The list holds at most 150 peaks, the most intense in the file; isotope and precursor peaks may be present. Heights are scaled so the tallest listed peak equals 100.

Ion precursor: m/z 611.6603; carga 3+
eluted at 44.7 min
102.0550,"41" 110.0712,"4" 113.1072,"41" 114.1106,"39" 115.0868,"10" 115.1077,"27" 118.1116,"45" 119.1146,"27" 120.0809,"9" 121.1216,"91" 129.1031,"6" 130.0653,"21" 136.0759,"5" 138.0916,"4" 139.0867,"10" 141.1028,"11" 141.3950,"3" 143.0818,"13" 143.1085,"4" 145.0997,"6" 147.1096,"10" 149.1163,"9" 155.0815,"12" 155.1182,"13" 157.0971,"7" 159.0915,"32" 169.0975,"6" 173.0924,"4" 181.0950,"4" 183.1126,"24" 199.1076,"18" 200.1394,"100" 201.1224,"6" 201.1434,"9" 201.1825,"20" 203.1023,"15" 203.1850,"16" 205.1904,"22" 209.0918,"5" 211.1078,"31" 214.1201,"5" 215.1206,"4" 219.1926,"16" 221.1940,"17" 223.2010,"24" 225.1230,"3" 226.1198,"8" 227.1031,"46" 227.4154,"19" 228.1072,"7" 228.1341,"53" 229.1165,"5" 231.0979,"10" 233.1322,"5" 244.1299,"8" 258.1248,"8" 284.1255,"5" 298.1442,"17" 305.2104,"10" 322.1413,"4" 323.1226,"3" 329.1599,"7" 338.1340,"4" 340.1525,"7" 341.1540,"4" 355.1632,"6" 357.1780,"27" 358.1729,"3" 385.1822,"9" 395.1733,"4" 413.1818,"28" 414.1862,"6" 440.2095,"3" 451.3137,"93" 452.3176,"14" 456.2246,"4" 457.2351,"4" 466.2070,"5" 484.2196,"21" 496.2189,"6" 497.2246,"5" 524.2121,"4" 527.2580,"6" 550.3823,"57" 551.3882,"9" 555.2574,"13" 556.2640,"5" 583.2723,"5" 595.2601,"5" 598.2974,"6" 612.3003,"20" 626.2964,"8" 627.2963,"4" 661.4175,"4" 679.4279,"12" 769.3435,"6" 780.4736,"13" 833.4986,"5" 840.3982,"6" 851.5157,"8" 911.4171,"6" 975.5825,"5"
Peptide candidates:
  NLEPEWAAAATEVK(itraq8) (prob. 99%)
Elemental formula: C75[13C]7H129N20[15N]O26
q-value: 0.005
Measured neutral mass: 1831.959 Da
Matched peaks: 102.06 Imm-E | 113.11 tag reporter | 114.11 tag reporter | 115.09 int. AA-CO | 115.11 tag reporter | 118.11 tag reporter | 119.11 tag reporter | 121.12 tag reporter | 143.08 int. AA | 155.08 int. AT-H2O | 159.09 Imm-W | 173.09 int. AT | 199.11 int. EP-CO | 200.14 a2 | 201.12 int. EV-CO | 201.14 a2 M+1 | 203.10 int. TE-CO | 209.09 int. EP-H2O | 211.11 b2-NH3 | 214.12 int. AAA | 226.12 int. AAT-H2O | 227.10 int. EP | 228.11 int. EP M+1 | 228.13 b2 | 229.12 int. EV | 231.10 int. TE | 244.13 int. AAT | 258.12 int. WA | 305.21 cleaved tag | 329.16 int. WAA | 340.15 b3-NH3 | 357.18 b3 | 395.17 int. PEW-H2O | 413.18 int. PEW | 414.19 int. PEW M+1 | 451.31 y1 | 452.32 y1 M+1 | 484.22 int. PEWA | 550.38 y2 | 551.39 y2 M+1 | 555.26 int. PEWAA | 556.26 int. PEWAA M+1 | 583.27 b5 | 626.30 int. PEWAAA | 627.30 int. PEWAAA M+1 | 661.42 y3-H2O | 679.43 y3 | 769.34 b6 | 780.47 y4 | 833.50 y5-H2O | 840.40 b7 | 851.52 y5 | 911.42 b8 | 975.58 y7-H2O

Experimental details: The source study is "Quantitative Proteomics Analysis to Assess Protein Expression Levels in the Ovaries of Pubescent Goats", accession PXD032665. Taxonomy: Capra hircus. Conditions of this sample: strain: Anhui white goat; material: ovary; itraq mix: prepubertal and pubertal ovaries. Protein digestion was performed with trypsin. Spectra from Q Exactive HF.